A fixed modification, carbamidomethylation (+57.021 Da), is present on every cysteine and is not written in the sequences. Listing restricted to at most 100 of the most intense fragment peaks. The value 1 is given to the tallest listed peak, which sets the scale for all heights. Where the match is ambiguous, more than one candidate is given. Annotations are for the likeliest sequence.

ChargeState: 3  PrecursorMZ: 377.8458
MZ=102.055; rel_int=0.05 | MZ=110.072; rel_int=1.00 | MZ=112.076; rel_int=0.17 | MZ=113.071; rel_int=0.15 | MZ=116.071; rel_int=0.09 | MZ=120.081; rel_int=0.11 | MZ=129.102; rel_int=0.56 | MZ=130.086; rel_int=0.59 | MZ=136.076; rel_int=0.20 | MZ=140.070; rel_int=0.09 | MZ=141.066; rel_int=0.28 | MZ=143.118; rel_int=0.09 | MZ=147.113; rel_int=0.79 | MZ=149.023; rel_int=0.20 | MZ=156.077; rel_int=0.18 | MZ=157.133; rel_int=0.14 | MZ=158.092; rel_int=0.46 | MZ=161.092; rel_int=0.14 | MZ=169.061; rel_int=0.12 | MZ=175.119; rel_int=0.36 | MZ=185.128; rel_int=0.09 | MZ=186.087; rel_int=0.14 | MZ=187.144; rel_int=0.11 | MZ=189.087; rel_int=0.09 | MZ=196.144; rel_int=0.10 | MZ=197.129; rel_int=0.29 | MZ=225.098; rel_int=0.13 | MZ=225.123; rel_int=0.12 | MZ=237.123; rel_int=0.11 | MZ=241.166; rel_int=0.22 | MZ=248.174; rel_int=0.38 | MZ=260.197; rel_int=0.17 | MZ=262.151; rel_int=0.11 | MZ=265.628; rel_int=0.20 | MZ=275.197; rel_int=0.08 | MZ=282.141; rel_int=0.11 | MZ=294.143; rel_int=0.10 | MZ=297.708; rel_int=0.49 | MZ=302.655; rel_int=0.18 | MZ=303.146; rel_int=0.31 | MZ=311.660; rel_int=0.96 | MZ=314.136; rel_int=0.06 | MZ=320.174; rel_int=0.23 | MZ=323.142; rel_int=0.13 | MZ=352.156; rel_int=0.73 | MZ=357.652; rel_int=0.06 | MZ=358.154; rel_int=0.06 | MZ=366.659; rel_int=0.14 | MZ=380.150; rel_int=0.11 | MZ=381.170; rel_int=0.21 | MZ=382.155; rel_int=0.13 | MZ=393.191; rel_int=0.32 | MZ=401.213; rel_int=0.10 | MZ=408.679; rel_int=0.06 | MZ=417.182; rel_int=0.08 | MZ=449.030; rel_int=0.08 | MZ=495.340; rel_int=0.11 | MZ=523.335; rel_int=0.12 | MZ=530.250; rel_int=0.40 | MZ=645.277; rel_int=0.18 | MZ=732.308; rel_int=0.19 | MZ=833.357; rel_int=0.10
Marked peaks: immonium H at 110.072; a2 at 158.092; b2-NH3 at 169.061; y1 at 175.119; b2 at 186.087; y2 at 262.151; y4^2 at 265.628; b3-NH3 at 282.141; y5-H2O^2 at 314.136; y5^2 at 323.142; y6-H2O^2 at 357.652; y6^2 at 366.659; y3 at 393.191; y7^2 at 417.182; y4 at 530.250; y5 at 645.277; y6 at 732.308; y7 at 833.357
Best match: NAITSN(deam)HMSR [99%]
Precursor error: +1.5 ppm | Matched intensity: 30% | Bonds covered: 8 of 9 | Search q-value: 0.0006 | Precursor neutral mass: 1130.516 Da

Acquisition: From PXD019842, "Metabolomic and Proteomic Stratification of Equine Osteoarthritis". The biological material was derived from Equus caballus. Conditions of this sample: material: synovial fluid; extract: ProteoMiner depleted. Proteins were cut into peptides with trypsin. The peptides were measured on Q Exactive.